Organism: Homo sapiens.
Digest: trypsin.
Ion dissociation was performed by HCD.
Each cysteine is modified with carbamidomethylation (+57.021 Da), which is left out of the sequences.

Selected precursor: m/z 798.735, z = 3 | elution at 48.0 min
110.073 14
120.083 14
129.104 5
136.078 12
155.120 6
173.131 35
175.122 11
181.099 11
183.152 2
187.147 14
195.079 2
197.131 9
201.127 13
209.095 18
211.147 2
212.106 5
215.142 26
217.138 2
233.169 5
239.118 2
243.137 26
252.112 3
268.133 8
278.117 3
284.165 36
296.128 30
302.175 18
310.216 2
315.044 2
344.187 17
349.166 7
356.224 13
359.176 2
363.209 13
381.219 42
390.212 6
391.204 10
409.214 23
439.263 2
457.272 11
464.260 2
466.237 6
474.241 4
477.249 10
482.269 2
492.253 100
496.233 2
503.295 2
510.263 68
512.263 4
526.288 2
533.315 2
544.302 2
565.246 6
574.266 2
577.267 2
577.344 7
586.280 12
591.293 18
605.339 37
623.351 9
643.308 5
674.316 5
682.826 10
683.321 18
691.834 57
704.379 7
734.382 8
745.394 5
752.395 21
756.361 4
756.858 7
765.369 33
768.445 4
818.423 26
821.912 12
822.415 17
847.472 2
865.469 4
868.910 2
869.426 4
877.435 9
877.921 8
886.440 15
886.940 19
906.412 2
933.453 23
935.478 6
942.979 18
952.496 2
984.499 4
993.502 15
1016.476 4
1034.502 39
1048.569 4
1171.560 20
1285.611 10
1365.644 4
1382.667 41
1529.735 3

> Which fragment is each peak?
110.073: H immonium
120.083: F immonium
173.131: internal SL-CO
175.122: y(1)
181.099: a(2)
187.147: internal LT-CO
197.131: internal LT-H2O
201.127: internal SL
209.095: b(2)
212.106: internal PN
215.142: internal LT
239.118: internal HT
243.137: internal LE
252.112: internal NH
268.133: a(3)
278.117: b(3)-H2O
284.165: internal SLT-H2O
296.128: b(3)
302.175: internal SLT
344.187: internal TLE
349.166: internal PNH
356.224: internal LEL
359.176: internal FPN
381.219: a(4)
390.212: y(3)
391.204: b(4)-H2O
409.214: b(4)
457.272: internal LTLE
477.249: y(4)
482.269: a(5)
492.253: b(5)-H2O
503.295: internal LELF
510.263: b(5)
565.246: internal PNHTD
574.266: y(5)-NH3
586.280: y(10)++
591.293: y(5)
605.339: b(6)-H2O
623.351: b(6)
643.308: y(11)++
682.826: y(12)-H2O++
683.321: y(12)-NH3++
691.834: y(12)++
704.379: y(6)
734.382: b(7)-H2O
752.395: b(7)
756.361: y(13)-H2O++
756.858: y(13)-NH3++
765.369: y(13)++
818.423: y(7)
821.912: y(14)++
822.415: y(14)++ iso1
847.472: b(8)-H2O
877.435: y(15)-H2O++
877.921: y(15)-NH3++
886.440: y(15)++
886.940: y(15)++ iso1
933.453: y(8)
942.979: y(16)++
984.499: y(17)-H2O++
993.502: y(17)++
1034.502: y(9)
1171.560: y(10)
1285.611: y(11)
1365.644: y(12)-NH3
1382.667: y(12)
1529.735: y(13)

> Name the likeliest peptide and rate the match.
[Gln->pyro-Glu]-QPSLTLELFPNHTDNLNSSQR, very high

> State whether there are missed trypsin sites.
Zero missed sites.

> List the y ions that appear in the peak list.
y1, y3, y4, y5, y6, y7, y8, y9, y10, y11, y12, y13, y14, y15, y16 and y17.

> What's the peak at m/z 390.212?
m/z 390.212 = y(3); the last 3 residues (SQR), charge 1+.